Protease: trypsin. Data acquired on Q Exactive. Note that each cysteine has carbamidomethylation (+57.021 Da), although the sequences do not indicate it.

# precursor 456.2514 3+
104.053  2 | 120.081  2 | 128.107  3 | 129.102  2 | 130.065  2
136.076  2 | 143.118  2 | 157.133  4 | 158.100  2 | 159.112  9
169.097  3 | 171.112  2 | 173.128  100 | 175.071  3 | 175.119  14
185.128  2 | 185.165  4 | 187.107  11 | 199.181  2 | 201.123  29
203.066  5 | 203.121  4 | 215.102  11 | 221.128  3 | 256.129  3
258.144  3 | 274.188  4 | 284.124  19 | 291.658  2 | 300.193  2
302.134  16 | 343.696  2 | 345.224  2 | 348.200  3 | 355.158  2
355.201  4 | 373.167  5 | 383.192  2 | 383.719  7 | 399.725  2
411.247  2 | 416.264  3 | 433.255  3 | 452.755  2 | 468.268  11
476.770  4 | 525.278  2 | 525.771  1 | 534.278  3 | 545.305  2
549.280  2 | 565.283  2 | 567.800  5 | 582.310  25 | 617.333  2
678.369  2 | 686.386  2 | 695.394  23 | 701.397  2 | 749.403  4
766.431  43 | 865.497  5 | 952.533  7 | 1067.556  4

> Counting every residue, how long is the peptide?
13 residues in total.

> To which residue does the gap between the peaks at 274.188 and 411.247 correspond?
The observed gap, 137.059, agrees with the residue mass of histidine (H), 137.059.

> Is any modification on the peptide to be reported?
No reportable modification.

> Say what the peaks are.
175.119 y1; 274.188 y2; 411.247 y3; 468.268 y4; 582.310 y5; 291.658 y5^2; 695.394 y6; 348.200 y6^2; 766.431 y7; 383.719 y7^2; 865.497 y8; 433.255 y8^2; 952.533 y9; 476.770 y9^2; 1067.556 y10; 534.278 y10^2; 201.123 b2; 300.193 b3; 565.283 y5-NH3; 678.369 y6-NH3; 749.403 y7-NH3; 525.278 y10-H2O^2; 525.771 y10-NH3^2; 173.128 a2; 143.118 int(VA-CO); 157.133 int(AL-CO); 159.112 int(SV-CO); 169.097 int(SV-H2O); 171.112 int(VA); 175.071 int(DS-CO); 185.128 int(AL); 187.107 int(SV); 203.066 int(DS); 215.102 int(VD); 258.144 int(SVA); 284.124 int(VDS-H2O); 302.134 int(VDS)

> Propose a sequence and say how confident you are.
1) SLVDSVALNGHVR - secure, 99%

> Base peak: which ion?
For m/z 173.128, the assignment is a2: the first 2 residues (SL), charge 1+, minus CO.

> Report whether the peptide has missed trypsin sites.
No, none.

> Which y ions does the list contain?
y1, y2, y3, y4, y5, y6, y7, y8, y9 and y10.